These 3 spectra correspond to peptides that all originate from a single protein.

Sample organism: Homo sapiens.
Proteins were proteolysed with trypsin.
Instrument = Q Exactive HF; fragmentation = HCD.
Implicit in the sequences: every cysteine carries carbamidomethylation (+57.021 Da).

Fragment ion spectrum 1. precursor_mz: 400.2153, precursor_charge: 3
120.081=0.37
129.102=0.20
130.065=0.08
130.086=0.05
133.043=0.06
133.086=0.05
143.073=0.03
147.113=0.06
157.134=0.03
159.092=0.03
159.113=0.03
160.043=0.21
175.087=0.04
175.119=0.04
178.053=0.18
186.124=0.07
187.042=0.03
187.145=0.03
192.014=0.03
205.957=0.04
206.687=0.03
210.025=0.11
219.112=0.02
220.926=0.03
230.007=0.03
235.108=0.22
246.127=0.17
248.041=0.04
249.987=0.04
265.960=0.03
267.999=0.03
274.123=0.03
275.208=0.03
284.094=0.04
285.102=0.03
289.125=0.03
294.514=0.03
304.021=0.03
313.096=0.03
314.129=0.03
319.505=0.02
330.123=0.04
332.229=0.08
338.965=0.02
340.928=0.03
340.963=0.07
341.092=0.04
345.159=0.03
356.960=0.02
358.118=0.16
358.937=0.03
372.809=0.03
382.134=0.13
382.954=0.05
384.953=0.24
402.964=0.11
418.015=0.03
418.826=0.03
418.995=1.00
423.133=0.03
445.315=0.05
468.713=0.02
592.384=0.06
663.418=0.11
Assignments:
ion	m/z
imm(F)	120.08
a2	235.11
y1-H2O	129.10
y6	663.42
y3	332.23
imm(C(cam))	133.04
y5	592.38
y1	147.11
y4	445.32
y1-NH3	130.09
internal CLA	345.16
y2	275.21
b3	423.13
Hits:
#1 DFCLAFIGKK (confidence 99%)

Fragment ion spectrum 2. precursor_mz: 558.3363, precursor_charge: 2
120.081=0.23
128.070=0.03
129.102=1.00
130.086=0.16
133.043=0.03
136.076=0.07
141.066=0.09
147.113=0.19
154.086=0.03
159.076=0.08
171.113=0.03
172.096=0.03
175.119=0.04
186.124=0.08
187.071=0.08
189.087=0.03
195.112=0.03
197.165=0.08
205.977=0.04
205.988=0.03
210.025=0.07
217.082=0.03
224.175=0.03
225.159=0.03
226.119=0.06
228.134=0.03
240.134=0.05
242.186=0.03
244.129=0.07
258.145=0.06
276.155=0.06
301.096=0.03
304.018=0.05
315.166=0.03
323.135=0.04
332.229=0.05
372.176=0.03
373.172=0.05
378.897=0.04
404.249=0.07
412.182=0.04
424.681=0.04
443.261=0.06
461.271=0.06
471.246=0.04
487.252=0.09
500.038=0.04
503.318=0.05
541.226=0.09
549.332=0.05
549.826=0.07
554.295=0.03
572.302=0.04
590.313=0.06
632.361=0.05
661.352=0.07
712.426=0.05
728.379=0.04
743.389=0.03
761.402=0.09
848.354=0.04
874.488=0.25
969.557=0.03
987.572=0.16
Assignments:
ion	m/z
y1-H2O	129.10
y7	874.49
y1	147.11
y1-NH3	130.09
y8	987.57
y6	761.40
parent-NH3^2	549.83
y3	404.25
y2-H2O	258.15
y2	276.16
b6	712.43
y5	632.36
parent-H2O^2	549.33
y4	503.32
internal LEEV	471.25
b2-H2O	224.18
b8	969.56
y6-H2O	743.39
internal LEE	372.18
b2-NH3	225.16
b2	242.19
Hits:
#1 KLLEEVKEK (confidence 99%)

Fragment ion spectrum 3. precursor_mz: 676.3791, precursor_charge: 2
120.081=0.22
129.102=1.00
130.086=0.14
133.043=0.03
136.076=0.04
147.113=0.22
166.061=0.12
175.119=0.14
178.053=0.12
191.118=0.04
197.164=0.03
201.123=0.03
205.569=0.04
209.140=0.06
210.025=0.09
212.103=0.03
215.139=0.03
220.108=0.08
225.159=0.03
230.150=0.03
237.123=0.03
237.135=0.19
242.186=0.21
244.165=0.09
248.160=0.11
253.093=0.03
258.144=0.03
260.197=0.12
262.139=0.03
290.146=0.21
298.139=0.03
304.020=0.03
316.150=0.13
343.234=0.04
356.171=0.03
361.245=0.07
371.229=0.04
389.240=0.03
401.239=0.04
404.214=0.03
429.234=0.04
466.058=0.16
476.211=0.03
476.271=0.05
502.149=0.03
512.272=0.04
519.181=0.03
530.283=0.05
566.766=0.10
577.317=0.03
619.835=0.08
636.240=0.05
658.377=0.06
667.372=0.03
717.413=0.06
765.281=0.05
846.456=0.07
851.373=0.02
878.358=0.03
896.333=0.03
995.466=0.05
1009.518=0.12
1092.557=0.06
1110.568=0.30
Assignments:
ion	m/z
y1-H2O	129.10
y9	1110.57
y1	147.11
b2	242.19
y1-NH3	130.09
y2	260.20
y8	1009.52
y10^2	619.84
y7	846.46
y6	717.41
b9	1092.56
imm(Y)	136.08
b3	343.23
y3-H2O	371.23
y3	389.24
parent-H2O^2	667.37
b2-NH3	225.16
Hits:
#1 LKTYETNLEIK (confidence 99%)

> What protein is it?
NACHT, LRR and PYD domains-containing protein 7 (NLRP7, Q8WX94).

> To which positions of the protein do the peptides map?
DFCLAFIGKK (722-731), LKTYETNLEIK (938-948), KLLEEVKEK (949-957).

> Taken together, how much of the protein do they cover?
They account for 30 of the protein's 980 residues (3%).